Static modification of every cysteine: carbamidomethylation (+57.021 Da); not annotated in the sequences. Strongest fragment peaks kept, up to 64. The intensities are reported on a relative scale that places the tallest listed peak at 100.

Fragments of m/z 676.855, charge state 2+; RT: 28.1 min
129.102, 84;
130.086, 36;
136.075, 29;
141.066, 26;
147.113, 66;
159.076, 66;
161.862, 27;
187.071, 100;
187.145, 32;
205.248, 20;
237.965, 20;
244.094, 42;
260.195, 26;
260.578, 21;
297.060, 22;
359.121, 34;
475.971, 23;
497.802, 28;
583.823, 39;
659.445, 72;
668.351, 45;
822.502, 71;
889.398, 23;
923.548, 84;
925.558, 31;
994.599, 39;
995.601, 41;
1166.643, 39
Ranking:
- GEGDATYGKLTLK (confident, 99%)
Intensity explained: 79% | Bonds covered: 8 of 12 | Source protein: Green fluorescent protein (GFP, P42212) | Residues: 33-45 | Precursor neutral mass: 1351.695 Da
Interpreted peaks:
b2	187.071
y8	923.548
y1-H2O	129.102
y6	659.445
y7	822.502
a2	159.076
y1	147.113
prec-NH3++	668.351
b3	244.094
y9 iso1	995.601
y11	1166.643
y11++	583.823
y9	994.599
y1-NH3	130.086
b4	359.121
immonium Y	136.075
y9++	497.802
y2	260.195

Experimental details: The sample analysed here came from Homo sapiens. The study looks for proteins that interact with MNP33, a newly found 28-amino-acid mitochondrial microprotein that protects against hepatic steatosis. Proteins were immunoprecipitated from human cells, run on a gel, and excised bands were analysed by LC-MS/MS in duplicate experiments. The sample: extract: immunoprecipitate, in-gel tryptic digest. The peptides result from digestion with trypsin. Spectra were recorded on Orbitrap Exploris 480 using HCD fragmentation.